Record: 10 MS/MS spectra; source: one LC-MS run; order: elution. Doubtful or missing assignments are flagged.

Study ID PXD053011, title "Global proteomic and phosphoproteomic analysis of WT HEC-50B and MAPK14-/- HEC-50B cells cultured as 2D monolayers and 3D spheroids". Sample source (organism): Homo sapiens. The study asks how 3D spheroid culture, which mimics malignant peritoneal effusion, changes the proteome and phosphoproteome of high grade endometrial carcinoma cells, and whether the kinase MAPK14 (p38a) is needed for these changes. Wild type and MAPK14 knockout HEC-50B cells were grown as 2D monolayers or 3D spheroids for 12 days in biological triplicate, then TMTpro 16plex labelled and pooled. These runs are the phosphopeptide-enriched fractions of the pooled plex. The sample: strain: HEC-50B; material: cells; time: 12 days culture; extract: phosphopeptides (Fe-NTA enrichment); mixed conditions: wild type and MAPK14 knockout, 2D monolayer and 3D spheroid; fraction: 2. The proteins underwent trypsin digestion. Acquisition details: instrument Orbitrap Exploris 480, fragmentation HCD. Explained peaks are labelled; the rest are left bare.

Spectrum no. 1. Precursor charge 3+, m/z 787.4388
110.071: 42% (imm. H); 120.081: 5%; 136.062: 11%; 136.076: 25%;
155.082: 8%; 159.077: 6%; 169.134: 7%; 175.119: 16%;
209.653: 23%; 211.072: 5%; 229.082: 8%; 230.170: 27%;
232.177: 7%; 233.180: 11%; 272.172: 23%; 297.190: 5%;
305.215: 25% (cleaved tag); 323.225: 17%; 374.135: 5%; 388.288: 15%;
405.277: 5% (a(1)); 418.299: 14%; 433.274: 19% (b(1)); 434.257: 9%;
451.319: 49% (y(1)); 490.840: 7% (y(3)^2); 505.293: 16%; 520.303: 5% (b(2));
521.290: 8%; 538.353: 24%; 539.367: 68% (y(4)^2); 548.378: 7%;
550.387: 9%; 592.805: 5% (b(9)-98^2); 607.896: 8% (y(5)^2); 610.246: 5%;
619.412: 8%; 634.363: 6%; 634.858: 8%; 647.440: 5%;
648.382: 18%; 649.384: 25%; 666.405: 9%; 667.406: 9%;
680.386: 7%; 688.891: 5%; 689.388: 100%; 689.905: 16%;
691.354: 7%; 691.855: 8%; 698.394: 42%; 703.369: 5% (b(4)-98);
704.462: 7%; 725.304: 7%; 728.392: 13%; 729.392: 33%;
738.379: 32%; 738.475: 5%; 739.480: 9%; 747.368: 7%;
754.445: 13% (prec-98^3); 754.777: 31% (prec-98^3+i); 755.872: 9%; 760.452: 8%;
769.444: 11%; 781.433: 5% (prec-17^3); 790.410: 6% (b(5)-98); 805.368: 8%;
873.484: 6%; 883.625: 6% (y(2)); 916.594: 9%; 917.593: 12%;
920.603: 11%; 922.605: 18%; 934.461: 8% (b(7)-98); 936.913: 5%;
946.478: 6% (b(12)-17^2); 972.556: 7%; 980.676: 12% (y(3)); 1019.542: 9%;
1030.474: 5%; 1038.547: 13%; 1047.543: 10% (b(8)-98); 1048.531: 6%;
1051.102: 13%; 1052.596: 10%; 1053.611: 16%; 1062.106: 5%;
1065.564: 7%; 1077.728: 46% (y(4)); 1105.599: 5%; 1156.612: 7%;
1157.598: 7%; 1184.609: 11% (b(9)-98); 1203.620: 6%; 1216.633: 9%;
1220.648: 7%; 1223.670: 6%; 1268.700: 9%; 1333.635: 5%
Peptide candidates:
  [TMTpro]-QSNS[Phospho]SSGLHPPK[TMTpro]K[TMTpro] as its M+1 isotope (tentative, 55%)
  [TMTpro]-QSNSS[Phospho]SGLHPPK[TMTpro]K[TMTpro] as its M+1 isotope (speculative, 20%)
  [TMTpro]-QSNSSS[Phospho]GLHPPK[TMTpro]K[TMTpro] as its M+1 isotope (speculative, 15%)
  [TMTpro]-QS[Phospho]NSSSGLHPPK[TMTpro]K[TMTpro] as its M+1 isotope (speculative, 5%)
Localization is not certain.

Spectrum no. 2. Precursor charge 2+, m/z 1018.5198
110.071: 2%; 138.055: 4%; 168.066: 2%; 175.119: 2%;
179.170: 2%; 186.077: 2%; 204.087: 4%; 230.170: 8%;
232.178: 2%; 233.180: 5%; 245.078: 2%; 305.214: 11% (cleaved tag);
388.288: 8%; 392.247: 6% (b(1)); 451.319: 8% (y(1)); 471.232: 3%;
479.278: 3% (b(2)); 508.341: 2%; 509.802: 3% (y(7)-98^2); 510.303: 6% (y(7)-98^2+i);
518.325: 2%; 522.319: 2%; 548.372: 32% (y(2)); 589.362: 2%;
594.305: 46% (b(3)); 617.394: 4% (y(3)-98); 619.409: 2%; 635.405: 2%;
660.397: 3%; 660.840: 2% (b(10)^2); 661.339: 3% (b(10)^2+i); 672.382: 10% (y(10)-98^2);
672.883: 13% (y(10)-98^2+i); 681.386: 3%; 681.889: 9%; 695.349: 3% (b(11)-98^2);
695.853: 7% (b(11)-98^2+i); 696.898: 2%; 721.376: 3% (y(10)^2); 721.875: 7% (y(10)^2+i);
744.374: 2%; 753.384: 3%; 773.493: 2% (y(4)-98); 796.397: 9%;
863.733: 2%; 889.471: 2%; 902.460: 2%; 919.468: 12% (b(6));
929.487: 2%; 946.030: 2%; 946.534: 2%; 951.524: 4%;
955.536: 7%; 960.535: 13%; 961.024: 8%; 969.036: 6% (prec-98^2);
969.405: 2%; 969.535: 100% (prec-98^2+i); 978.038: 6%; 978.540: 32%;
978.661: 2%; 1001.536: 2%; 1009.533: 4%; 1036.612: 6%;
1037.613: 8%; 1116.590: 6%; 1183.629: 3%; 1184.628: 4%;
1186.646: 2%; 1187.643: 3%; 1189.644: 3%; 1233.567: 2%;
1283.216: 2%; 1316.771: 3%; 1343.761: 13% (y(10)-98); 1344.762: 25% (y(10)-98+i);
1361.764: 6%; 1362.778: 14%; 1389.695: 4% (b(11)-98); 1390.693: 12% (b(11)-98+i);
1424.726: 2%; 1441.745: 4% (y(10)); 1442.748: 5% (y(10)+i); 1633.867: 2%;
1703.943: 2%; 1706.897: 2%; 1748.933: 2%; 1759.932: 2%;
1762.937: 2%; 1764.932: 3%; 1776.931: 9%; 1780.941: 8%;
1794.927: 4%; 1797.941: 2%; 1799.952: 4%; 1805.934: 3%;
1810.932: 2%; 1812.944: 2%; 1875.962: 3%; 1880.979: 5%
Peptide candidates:
  [TMTpro]-SSDPLDSGTRS[Phospho]PK[TMTpro] as its M+1 isotope (fair, 70%)
  [TMTpro]-SSDPLDS[Phospho]GTRSPK[TMTpro] as its M+1 isotope (speculative, 5%)
  other (speculative, 25%)
Localization is not certain.

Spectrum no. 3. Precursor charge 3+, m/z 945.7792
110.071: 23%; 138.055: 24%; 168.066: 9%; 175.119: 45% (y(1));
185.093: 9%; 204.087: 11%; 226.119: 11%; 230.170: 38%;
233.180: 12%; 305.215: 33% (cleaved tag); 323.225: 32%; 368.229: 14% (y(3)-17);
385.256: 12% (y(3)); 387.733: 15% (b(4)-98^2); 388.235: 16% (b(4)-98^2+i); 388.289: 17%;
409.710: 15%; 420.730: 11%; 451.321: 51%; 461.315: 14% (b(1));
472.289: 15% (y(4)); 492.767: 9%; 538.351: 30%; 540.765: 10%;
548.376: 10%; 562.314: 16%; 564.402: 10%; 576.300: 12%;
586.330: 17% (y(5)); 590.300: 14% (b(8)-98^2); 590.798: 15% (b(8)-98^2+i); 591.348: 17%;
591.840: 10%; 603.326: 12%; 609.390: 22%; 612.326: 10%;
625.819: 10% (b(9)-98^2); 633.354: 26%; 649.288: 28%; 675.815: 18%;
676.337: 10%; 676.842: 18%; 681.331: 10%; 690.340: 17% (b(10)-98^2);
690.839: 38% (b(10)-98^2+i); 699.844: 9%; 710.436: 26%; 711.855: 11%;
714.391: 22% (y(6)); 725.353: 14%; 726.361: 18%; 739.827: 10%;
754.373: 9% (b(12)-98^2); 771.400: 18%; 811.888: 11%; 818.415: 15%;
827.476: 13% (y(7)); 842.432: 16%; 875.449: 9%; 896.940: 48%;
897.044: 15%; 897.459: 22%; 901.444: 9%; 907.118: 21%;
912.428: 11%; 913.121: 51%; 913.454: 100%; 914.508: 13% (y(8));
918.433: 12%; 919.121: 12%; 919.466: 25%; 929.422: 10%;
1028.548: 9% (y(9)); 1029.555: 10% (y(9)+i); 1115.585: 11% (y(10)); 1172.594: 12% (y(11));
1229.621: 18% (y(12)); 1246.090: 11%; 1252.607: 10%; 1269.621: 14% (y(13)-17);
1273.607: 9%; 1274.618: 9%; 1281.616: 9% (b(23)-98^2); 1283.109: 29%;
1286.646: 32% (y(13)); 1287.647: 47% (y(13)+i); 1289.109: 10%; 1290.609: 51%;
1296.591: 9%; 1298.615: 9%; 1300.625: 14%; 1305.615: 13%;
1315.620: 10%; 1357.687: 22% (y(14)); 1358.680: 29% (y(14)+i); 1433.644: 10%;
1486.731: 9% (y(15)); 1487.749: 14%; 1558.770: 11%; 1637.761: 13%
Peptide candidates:
  [TMTpro]-RFPS[Phospho]TGSC[Carbamidomethyl]AEAGGGSNSLQNSPIR as its M+1 isotope (good, 90%)
  [TMTpro]-RFPSTGS[Phospho]C[Carbamidomethyl]AEAGGGSNSLQNSPIR as its M+1 isotope (speculative, 5%)
Localization is not certain.

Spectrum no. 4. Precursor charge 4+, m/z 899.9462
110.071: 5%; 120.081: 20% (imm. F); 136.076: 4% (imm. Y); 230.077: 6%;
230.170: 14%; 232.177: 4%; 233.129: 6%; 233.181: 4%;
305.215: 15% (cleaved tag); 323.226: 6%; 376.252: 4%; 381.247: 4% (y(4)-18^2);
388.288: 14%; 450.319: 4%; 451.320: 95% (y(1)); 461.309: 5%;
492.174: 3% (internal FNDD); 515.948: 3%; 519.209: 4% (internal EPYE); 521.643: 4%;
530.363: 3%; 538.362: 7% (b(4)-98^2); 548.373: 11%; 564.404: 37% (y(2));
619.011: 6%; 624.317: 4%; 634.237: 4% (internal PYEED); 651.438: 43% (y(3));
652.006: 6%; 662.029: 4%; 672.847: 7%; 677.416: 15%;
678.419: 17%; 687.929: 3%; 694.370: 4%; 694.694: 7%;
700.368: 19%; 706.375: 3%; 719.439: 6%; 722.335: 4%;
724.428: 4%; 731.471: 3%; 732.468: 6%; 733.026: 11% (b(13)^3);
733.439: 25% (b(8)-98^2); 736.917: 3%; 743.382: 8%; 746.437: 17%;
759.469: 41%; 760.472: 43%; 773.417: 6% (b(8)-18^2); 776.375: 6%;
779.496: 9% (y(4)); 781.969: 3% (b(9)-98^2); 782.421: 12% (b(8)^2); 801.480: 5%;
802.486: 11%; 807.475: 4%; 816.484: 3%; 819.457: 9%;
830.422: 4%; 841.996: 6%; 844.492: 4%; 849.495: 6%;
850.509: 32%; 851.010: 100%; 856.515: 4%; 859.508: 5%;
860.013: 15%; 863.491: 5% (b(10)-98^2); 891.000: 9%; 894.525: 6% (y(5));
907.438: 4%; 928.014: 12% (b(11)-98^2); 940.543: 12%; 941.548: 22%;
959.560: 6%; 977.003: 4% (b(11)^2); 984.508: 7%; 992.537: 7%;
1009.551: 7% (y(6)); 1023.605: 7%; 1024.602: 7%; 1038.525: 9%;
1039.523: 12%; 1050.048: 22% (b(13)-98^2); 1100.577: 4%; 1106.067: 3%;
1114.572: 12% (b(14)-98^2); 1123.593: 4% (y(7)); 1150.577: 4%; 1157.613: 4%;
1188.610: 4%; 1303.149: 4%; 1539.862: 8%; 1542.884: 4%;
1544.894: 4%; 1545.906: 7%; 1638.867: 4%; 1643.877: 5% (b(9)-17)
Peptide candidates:
  [TMTpro]-RK[TMTpro]LS[Phospho]SSSEPYEEDEFNDDQSIK[TMTpro] as its M+1 isotope (tentative, 60%)
  [TMTpro]-RK[TMTpro]LSSSS[Phospho]EPYEEDEFNDDQSIK[TMTpro] as its M+1 isotope (speculative, 15%)
  [TMTpro]-RK[TMTpro]LSSS[Phospho]SEPYEEDEFNDDQSIK[TMTpro] as its M+1 isotope (speculative, 15%)
  [TMTpro]-RK[TMTpro]LSS[Phospho]SSEPYEEDEFNDDQSIK[TMTpro] as its M+1 isotope (speculative, 10%)
Localization is not certain.

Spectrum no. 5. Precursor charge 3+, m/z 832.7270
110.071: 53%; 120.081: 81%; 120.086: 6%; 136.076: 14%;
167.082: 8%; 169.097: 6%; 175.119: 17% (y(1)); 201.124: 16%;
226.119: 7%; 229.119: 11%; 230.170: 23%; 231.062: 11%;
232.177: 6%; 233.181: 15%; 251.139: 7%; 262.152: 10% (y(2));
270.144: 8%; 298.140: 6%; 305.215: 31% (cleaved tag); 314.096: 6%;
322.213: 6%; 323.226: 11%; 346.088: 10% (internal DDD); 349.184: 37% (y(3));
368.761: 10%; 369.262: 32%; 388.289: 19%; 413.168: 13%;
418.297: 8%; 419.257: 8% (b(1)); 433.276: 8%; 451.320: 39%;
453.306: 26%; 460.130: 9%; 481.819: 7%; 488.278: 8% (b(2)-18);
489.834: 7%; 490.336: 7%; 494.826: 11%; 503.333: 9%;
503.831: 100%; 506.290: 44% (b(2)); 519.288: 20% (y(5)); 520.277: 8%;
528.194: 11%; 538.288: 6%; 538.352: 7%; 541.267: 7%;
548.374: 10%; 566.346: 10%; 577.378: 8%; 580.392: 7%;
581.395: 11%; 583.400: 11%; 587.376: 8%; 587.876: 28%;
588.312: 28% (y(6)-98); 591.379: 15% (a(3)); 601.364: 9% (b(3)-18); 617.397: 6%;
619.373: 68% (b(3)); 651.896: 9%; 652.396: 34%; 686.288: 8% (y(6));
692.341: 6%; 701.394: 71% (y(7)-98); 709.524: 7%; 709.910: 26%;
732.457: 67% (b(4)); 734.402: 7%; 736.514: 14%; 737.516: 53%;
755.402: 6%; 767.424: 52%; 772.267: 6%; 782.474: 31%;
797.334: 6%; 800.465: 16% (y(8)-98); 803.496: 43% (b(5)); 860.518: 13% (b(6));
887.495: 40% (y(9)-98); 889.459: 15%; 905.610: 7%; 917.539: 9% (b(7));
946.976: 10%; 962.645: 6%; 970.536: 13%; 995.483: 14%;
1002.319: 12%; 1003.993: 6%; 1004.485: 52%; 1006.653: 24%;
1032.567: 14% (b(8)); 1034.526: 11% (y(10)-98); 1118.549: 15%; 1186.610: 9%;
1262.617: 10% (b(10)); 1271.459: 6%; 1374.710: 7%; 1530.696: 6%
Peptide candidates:
  [TMTpro]-NSLLAGGDDDTM[Oxidation]SVIS[Phospho]GISSR as its M+1 isotope (firm, 99%)

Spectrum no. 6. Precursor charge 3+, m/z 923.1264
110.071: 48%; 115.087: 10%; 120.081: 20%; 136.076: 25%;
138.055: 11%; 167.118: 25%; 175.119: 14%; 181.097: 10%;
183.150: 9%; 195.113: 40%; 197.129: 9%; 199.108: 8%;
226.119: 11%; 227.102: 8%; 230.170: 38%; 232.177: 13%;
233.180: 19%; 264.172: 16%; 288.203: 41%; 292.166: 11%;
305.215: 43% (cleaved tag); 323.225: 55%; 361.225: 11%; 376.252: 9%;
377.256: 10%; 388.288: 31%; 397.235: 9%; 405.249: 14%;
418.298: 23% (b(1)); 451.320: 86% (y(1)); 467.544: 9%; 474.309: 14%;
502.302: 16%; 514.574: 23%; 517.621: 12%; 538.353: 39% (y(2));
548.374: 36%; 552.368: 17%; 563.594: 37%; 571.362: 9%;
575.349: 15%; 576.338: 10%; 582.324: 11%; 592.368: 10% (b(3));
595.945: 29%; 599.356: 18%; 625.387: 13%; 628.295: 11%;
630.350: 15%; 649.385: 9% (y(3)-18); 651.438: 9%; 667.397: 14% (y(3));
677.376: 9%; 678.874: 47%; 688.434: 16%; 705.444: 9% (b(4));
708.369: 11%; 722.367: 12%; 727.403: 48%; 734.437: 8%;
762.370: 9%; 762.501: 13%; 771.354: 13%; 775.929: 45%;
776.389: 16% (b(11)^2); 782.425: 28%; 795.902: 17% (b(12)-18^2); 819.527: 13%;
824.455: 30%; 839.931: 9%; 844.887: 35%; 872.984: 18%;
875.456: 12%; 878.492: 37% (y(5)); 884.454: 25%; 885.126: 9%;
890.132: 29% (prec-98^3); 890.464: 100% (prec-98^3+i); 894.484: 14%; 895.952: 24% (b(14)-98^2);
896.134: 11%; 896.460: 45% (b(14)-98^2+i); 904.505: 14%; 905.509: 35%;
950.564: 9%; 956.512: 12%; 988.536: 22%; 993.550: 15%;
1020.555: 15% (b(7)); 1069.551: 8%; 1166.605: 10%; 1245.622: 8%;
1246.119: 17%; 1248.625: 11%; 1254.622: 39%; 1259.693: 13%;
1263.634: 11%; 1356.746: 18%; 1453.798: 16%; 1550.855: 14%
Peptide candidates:
  [TMTpro]-LSSLGEEMREDGLS[Phospho]PNESK[TMTpro] as its M+1 isotope (firm, 99%)

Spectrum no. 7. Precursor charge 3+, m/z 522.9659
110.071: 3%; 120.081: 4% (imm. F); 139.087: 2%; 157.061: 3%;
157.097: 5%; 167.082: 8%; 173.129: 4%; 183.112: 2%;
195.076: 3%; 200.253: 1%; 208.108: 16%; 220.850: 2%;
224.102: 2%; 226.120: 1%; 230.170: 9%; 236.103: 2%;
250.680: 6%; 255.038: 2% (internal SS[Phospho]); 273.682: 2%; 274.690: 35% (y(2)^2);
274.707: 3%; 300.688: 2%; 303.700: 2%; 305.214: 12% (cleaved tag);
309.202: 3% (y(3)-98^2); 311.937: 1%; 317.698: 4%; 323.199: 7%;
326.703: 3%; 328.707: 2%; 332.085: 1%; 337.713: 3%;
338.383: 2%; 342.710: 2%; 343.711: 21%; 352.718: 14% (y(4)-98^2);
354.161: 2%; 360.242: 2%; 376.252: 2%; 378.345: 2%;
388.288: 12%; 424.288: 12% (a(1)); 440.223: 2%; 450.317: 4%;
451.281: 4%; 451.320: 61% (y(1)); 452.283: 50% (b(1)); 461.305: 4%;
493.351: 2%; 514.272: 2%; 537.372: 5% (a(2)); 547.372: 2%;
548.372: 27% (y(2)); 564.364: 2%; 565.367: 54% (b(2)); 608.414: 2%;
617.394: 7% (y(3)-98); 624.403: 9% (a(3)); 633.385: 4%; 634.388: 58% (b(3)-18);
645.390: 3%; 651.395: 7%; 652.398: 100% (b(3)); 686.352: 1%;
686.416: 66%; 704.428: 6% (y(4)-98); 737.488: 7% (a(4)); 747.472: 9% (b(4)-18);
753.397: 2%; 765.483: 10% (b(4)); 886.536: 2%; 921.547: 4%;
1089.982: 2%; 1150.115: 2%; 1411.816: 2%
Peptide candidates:
  [TMTpro]-FLSISS[Phospho]PK[TMTpro] (firm, 98%)

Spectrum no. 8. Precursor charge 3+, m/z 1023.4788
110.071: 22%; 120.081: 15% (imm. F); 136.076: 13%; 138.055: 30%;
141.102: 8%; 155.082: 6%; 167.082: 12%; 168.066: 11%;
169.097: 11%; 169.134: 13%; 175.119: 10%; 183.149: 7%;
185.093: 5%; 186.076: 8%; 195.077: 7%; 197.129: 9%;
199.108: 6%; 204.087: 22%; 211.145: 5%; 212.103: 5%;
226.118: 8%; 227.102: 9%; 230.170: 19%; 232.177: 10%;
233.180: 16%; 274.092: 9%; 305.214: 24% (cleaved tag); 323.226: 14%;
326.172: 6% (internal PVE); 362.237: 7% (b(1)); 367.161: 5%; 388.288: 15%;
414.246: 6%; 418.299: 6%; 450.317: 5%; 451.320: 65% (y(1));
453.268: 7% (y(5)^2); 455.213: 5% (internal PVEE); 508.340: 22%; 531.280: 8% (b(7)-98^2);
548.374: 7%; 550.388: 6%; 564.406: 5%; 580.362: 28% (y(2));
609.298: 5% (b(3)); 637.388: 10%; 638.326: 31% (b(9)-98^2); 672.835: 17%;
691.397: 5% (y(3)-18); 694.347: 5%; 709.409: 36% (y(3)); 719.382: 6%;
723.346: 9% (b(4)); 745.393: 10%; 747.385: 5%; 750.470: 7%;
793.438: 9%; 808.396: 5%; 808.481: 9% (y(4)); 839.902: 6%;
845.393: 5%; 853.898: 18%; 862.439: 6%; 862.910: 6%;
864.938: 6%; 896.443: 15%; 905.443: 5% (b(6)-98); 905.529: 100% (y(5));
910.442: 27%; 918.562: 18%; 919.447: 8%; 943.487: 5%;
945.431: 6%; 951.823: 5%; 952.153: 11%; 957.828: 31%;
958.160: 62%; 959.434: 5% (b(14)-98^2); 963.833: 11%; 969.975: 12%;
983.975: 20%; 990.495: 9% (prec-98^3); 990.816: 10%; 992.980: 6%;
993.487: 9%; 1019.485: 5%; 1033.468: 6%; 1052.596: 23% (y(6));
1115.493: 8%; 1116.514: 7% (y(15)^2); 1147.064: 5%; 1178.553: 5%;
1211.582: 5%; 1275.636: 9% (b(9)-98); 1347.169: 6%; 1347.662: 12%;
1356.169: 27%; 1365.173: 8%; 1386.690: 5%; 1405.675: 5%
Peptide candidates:
  [TMTpro]-GSC[Carbamidomethyl]NLS[Phospho]RVDS[Phospho]TTC[Carbamidomethyl]LFPVEEK[TMTpro] as its M+1 isotope (tentative, 50%)
  [TMTpro]-GSC[Carbamidomethyl]NLS[Phospho]RVDSTT[Phospho]C[Carbamidomethyl]LFPVEEK[TMTpro] as its M+1 isotope (speculative, 25%)
  [TMTpro]-GSC[Carbamidomethyl]NLS[Phospho]RVDST[Phospho]TC[Carbamidomethyl]LFPVEEK[TMTpro] as its M+1 isotope (speculative, 25%)
Localization is not certain.

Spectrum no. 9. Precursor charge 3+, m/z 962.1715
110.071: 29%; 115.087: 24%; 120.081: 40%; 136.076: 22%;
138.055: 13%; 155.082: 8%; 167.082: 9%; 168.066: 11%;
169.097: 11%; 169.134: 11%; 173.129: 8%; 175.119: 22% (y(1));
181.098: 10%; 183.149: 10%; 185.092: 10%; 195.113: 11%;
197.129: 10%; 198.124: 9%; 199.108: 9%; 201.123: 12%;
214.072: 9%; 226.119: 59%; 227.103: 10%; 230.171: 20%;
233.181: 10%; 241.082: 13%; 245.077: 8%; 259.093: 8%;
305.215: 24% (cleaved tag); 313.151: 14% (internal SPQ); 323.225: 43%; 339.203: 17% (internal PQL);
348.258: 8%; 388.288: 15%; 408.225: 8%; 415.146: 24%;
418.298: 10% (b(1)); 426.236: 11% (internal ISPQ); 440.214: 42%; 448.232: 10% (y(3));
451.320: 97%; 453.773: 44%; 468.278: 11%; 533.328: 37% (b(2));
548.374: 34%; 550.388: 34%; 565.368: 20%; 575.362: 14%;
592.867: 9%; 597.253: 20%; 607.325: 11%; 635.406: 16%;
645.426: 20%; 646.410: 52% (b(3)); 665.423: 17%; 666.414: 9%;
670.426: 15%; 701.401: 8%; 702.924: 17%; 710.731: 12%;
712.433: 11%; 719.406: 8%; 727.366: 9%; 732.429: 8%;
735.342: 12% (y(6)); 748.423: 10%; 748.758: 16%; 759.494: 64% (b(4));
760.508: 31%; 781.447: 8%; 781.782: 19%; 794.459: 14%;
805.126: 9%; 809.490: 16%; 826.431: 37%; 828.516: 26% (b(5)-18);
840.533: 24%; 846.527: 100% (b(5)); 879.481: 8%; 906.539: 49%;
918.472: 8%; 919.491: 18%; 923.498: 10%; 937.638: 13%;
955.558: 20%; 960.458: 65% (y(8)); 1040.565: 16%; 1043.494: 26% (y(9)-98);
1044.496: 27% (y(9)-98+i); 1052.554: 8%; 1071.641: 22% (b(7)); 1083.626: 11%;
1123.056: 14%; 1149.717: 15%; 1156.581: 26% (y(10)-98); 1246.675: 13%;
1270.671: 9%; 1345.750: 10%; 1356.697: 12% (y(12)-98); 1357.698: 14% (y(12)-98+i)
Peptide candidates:
  [TMTpro]-LDIISPQLSSASLLT[Phospho]PQSAEC[Carbamidomethyl]LR as its M+1 isotope (good, 95%)

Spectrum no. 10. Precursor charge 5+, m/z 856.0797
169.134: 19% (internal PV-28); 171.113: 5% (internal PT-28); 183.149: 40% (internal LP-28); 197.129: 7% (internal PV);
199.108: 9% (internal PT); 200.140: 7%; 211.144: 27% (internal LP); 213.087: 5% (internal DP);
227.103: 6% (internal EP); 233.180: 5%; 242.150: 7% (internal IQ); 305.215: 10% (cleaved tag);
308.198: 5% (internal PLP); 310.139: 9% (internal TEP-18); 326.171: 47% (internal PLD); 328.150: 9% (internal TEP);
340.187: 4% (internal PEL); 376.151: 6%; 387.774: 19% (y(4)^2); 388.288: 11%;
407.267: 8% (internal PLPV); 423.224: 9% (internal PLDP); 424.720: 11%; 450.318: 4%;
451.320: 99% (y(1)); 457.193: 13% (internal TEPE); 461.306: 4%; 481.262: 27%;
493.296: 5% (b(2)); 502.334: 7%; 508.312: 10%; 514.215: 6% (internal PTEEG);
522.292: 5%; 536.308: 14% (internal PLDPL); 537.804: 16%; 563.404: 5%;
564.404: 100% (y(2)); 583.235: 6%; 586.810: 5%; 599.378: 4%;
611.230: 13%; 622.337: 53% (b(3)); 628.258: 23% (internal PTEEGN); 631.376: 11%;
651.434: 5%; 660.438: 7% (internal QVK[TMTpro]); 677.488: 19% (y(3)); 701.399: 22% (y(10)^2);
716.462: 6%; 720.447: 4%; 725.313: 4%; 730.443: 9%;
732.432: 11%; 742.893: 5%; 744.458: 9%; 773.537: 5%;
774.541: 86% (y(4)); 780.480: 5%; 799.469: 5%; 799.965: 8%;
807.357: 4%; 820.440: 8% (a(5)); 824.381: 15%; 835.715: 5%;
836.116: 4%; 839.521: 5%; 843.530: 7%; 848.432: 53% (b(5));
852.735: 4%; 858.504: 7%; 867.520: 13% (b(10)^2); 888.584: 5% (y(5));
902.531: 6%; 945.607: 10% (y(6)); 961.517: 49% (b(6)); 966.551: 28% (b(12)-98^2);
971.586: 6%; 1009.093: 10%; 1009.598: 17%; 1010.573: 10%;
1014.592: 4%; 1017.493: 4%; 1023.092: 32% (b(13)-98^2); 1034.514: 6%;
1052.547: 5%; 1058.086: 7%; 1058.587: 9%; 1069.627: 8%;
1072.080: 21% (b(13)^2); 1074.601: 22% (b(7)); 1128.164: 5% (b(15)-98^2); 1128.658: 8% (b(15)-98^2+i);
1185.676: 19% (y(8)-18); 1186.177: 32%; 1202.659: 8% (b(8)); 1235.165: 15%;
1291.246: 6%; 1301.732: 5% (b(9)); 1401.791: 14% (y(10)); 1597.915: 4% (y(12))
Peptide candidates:
  [TMTpro]-STEPELIQVK[TMTpro]S[Phospho]ELPLDPLPVPTEEGNPLLK[TMTpro] as its M+1 isotope (firm, 99%)